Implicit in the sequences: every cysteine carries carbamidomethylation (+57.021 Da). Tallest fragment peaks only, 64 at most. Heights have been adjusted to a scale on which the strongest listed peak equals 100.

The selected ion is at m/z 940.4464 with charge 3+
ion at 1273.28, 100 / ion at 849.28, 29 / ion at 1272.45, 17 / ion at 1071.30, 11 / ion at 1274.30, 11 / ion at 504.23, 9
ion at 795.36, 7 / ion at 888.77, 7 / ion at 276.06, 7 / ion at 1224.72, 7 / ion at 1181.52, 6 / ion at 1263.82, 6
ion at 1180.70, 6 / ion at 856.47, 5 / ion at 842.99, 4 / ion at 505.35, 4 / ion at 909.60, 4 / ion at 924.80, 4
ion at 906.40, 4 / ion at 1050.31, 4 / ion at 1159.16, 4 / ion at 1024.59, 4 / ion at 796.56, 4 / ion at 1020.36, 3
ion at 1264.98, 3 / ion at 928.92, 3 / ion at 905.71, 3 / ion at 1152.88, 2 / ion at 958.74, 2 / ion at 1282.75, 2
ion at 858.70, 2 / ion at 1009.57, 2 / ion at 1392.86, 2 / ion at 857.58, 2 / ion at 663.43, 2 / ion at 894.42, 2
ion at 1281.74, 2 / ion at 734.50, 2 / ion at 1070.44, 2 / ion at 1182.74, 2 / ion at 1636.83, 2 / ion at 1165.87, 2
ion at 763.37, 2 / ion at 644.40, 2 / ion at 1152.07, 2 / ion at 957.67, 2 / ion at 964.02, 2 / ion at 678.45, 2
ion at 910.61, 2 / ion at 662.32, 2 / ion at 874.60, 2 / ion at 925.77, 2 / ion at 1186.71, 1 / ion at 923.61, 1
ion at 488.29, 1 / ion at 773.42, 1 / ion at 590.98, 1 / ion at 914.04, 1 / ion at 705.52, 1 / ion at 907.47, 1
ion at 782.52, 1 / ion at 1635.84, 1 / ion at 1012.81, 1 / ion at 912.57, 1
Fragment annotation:
m/z 504.23: y4
m/z 795.36: y7
m/z 909.60: y8
m/z 1024.59: y9
m/z 1020.36: y18²⁺
m/z 276.06: b2
m/z 1009.57: b9
m/z 849.28: b15²⁺
m/z 1272.45: y23²⁺ or b23-NH3²⁺
m/z 796.56: y7 13C
m/z 910.61: y8 13C
Sequence: (carb)-MTPSGYTLDQCIQTGVDNPGHPFIK
Certainty: good
Modifications: carbamylation on the N-terminus; Molecular formula: C122H187N33O40S2; Error: +4.2 ppm; Cleavages seen: 8 of 24; From protein: Creatine kinase S-type, mitochondrial (Ckmt2, Q6P8J7); Organism: Mus musculus; Precursor neutral mass: 2818.317 Da

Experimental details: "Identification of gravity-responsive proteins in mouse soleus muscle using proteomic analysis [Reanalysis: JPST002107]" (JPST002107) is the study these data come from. The sample under study is from Mus musculus. Proteins were digested with trypsin. Setup: LTQ Orbitrap Elite, CID. Fragments were measured at unit resolution, so match them within 0.5 m/z.